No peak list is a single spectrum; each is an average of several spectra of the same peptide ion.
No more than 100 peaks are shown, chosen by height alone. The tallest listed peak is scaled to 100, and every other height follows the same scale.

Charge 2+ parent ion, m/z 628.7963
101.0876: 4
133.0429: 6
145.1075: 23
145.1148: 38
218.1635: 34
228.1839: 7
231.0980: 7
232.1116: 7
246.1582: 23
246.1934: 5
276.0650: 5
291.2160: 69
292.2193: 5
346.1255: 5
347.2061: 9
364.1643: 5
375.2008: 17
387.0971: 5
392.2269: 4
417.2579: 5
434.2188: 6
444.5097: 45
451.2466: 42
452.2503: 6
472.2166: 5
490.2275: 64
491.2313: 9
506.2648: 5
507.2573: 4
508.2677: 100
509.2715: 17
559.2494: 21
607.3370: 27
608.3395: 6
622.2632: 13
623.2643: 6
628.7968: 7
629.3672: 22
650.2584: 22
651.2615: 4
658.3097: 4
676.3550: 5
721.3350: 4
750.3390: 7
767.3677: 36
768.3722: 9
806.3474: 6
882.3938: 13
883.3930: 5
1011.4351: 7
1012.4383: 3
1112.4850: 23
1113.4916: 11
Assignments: 291.2160 -> y(1) +K(+144.10); 451.2466 -> y(2) +C(+57.02); 508.2677 -> y(3) +G; 607.3370 -> y(4) +V; 767.3677 -> y(5) +C(+57.02); 882.3938 -> y(6) +D; 1011.4351 -> y(7) +E; 246.1582 -> b(1) +(+144.10)-T; 375.2008 -> b(2) +E; 490.2275 -> b(3) +D; 650.2584 -> b(4) +C(+57.02); 806.3474 -> b(6) +VG; 434.2188 -> y(2)-NH3; 750.3390 -> y(5)-NH3; 472.2166 -> b(3)-H2O; 218.1635 -> a(1); 347.2061 -> a(2); 622.2632 -> a(4); 628.7968 -> parent++; 276.0650 -> internal-DC(+57.02); 133.0429 -> immonium C(cam); 145.1075 -> whole tag; 292.2193 -> y(1) 13C; 452.2503 -> y(2) 13C; 491.2313 -> b(3) 13C; 509.2715 -> y(3) 13C; 608.3395 -> y(4) 13C; 623.2643 -> a(4) 13C; 651.2615 -> b(4) 13C; 768.3722 -> y(5) 13C; 883.3930 -> y(6) 13C; 1012.4383 -> y(7) 13C
Proposed sequence: (+144.10)-TEDC(+57.02)VGC(+57.02)K(+144.10)
Estimated probability: 0.99
Modified residues: an iTRAQ 4-plex tag on the N-terminus, carbamidomethylation on C4, carbamidomethylation on C7 and an iTRAQ 4-plex tag on K8; Calculated monoisotopic mass: 1255.5780 Da; Explained intensity: 72%; Taxon: Arabidopsis thaliana; Residues whose order the peaks leave open: none

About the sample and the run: This sample is of Arabidopsis thaliana origin. Fragmentation = HCD.